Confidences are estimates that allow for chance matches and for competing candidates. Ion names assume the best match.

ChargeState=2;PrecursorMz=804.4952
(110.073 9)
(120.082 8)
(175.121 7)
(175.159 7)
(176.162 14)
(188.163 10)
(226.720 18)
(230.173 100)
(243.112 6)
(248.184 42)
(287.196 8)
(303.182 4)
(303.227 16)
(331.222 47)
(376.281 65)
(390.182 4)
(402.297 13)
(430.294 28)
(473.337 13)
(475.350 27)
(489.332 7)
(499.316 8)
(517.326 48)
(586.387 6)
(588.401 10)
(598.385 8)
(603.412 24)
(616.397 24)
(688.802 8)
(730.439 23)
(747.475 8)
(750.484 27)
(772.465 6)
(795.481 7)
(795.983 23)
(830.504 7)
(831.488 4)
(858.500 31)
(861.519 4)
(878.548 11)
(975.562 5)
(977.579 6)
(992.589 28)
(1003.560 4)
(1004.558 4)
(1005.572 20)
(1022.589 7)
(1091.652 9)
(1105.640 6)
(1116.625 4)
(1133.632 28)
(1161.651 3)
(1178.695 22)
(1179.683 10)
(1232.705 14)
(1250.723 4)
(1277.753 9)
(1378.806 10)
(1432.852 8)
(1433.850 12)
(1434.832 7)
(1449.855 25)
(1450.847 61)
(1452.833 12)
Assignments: 376.281 [y1 +K[TMT6plex]]; 475.350 [y2 +V]; 603.412 [y3 +Q]; 750.484 [y4 +F]; 878.548 [y5 +Q]; 992.589 [y6 +N]; 1091.652 [y7 +V]; 1178.695 [y8 +S]; 1277.753 [y9 +V]; 331.222 [b1 +[TMT6plex]-T]; 430.294 [b2 +V]; 517.326 [b3 +S]; 616.397 [b4 +V]; 730.439 [b5 +N]; 858.500 [b6 +Q]; 1005.572 [b7 +F]; 1133.632 [b8 +Q]; 1232.705 [b9 +V]; 586.387 [y3-NH3]; 861.519 [y5-NH3]; 975.562 [y6-NH3]; 1161.651 [y8-NH3]; 499.316 [b3-H2O]; 598.385 [b4-H2O]; 303.227 [a1]; 402.297 [a2]; 489.332 [a3]; 588.401 [a4]; 830.504 [a6]; 977.579 [a7]; 1105.640 [a8]; 795.481 [precursor-H2O^2]; 795.983 [precursor-NH3^2]; 243.112 [internal-NQ]; 390.182 [internal-NQF]; 120.082 [immonium F]; 230.173 [cleaved tag]; 1179.683 [y8 13C]
Peptide matches:
* [TMT6plex]-TVSVNQFQVK[TMT6plex]	confident
Elemental formula: C67[13C]8H124N16[15N]2O20
Theoretical neutral mass: 1606.9448 Da
Intensity explained: 70%
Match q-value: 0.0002
Observed mass: 1606.976 Da

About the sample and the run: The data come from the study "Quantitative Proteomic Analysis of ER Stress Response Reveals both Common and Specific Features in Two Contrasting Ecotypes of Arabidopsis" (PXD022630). The sample derives from Arabidopsis thaliana. Experimental condition: material: whole seedlings. The enzyme used for digestion was trypsin. The peptide ions were fragmented by HCD; the mass spectrometer was Q Exactive.